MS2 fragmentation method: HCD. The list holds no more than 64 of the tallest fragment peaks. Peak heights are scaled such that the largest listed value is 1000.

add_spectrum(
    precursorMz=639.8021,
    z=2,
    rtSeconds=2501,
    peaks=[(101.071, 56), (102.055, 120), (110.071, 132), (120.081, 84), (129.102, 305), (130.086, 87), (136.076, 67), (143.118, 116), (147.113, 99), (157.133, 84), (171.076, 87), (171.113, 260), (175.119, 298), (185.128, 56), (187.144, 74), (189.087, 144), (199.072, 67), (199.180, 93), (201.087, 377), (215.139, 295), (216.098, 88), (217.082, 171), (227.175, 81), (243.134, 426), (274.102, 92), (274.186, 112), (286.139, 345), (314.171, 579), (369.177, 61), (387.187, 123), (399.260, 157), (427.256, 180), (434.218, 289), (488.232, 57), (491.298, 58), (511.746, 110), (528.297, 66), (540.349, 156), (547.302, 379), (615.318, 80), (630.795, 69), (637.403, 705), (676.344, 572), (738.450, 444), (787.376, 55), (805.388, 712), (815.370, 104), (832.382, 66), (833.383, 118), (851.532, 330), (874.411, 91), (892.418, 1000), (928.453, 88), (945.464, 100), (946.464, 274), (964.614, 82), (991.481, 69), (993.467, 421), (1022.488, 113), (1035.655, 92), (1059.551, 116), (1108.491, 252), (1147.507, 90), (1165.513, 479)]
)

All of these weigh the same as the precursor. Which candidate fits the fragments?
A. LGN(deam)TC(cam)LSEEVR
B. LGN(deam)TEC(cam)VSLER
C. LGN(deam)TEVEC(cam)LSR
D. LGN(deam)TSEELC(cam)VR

D

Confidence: 0.99
Matched peaks: 175.119 -> y1; 274.186 -> y2; 434.218 -> y3; 547.302 -> y4; 676.344 -> y5; 805.388 -> y6; 892.418 -> y7; 993.467 -> y8; 1108.491 -> y9; 1165.513 -> y10; 171.113 -> b2; 286.139 -> b3; 387.187 -> b4; 787.376 -> y6-H2O; 874.411 -> y7-H2O; 488.232 -> y8-H2O++; 1147.507 -> y10-H2O; 369.177 -> b4-H2O; 143.118 -> a2; 630.795 -> precursor-H2O++; 171.076 -> internal TS-H2O; 189.087 -> internal TS; 199.072 -> internal N(deam)T-H2O; 215.139 -> internal EL-CO; 217.082 -> internal N(deam)T; 243.134 -> internal EL; 274.102 -> internal GN(deam)T; 102.055 -> imm E